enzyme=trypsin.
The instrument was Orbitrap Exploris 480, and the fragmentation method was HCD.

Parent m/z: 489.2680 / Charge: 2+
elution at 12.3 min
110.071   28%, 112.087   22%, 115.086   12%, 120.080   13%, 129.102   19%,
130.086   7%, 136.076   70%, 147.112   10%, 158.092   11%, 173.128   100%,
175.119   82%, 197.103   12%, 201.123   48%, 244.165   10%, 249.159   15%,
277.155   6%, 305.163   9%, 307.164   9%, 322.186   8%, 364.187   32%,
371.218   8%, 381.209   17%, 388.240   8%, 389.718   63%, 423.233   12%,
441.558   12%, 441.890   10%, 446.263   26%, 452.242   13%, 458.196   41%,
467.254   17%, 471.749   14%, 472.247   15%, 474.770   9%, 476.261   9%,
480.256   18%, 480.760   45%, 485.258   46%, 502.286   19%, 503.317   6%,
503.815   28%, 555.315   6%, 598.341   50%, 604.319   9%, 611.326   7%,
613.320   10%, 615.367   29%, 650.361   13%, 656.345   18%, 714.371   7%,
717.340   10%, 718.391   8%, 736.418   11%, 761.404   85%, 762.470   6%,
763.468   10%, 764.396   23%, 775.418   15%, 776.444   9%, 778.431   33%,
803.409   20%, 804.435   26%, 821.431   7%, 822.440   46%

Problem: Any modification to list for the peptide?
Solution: None.

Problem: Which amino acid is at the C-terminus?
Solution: R = arginine.

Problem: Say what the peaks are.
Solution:
- 175.119: y1
- 322.186: y2
- 423.233: y3
- 650.361: y5
- 764.396: y6
- 656.345: b6
- 803.409: b7
- 158.092: y1-NH3
- 305.163: y2-NH3
- 452.242: y7-NH3²⁺
- 197.103: b2-NH3
- 775.418: a7
- 480.256: p-H2O²⁺
- 112.087: immonium R-NH3
- 120.080: immonium F

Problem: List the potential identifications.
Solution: GRNNLTFR - 99%

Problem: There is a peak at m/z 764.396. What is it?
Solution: That's y6 at m/z 764.396, in other words the last 6 residues (NNLTFR), charge 1+.

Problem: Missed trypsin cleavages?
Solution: Total missed: 1 (after R2).

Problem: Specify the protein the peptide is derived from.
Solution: Sugar transferase (Amuc_2080, B2UPB8), residues 164 to 171.

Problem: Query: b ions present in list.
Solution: b6 and b7.